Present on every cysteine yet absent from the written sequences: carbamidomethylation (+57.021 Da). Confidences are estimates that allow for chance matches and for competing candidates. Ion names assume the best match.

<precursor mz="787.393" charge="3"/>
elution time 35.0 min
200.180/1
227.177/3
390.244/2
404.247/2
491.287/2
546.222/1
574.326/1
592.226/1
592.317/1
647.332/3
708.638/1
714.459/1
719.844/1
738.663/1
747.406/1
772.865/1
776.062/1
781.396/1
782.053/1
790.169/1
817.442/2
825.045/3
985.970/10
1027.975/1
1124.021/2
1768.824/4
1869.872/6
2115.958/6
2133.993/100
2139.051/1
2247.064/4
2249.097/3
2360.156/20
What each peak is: [(227.177, "b2"), (390.244, "b3"), (404.247, "y4"), (491.287, "b4"), (574.326, "b5-H2O"), (647.332, "y6"), (781.396, "parent-H2O^3"), (817.442, "y8"), (985.970, "y18^2"), (1124.021, "y20^2"), (1768.824, "y16"), (1869.872, "y17"), (2115.958, "y19-H2O"), (2133.993, "y19"), (2247.064, "y20"), (2360.156, "parent")]
Candidates:
#1 IIYTTNEYSSNKEAVQDGVTK - 90%
PTMs: none; Formula: C102H162N26O38; Intensity explained: 88%; Taxon: Flavobacterium johnsoniae; Neutral mass: 2359.157 Da; Order not shown by the fragments: N6-E13, A14-V15, Q16-D17, G18-K21

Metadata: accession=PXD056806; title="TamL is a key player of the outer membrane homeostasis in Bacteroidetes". Organism(s): Flavobacterium johnsoniae. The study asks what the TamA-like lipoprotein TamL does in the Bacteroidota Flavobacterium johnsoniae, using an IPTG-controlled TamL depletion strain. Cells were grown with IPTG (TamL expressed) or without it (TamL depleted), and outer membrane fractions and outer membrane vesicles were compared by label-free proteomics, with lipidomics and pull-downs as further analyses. Experimental condition: medium: CYE medium. Proteolysis: trypsin. Data were collected on timsTOF Pro.